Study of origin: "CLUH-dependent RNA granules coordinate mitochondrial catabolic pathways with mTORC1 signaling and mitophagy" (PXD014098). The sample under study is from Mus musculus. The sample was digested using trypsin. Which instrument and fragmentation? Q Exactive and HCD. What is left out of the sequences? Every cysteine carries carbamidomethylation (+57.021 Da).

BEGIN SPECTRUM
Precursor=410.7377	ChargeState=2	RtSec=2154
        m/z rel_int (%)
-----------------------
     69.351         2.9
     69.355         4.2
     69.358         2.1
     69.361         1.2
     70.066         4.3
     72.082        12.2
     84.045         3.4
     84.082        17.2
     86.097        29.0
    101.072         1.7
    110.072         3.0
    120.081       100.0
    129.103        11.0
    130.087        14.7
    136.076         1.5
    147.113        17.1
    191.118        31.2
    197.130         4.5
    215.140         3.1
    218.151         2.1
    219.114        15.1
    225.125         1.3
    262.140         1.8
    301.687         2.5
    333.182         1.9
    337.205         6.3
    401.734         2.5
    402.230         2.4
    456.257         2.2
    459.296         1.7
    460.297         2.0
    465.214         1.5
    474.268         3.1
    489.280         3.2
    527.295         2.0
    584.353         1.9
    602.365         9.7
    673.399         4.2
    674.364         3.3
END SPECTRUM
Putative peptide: FAIRADK (0.99)
Modified residues: none
Calculated mass: 819.4603 Da
Precursor mass error: +0.7 ppm
Explained intensity: 83%
Bond coverage: 6 of 6
Source protein: NADH-cytochrome b5 reductase 3 (Cyb5r3, Q9DCN2)
Neutral mass: 819.461 Da
Fragment ions:
120.081  imm(F)
191.118  a2
86.097  imm(L/I)
84.082  imm(K-NH3)
147.113  y1
219.114  b2
130.087  y1-NH3
129.103  y1-H2O
602.365  y5
337.205  y6++
673.399  y6
674.364  b6
489.280  y4
301.687  y5++
401.734  prec-H2O++
402.230  prec-NH3++
456.257  IRAD internal
584.353  y5-H2O
333.182  y3
262.140  y2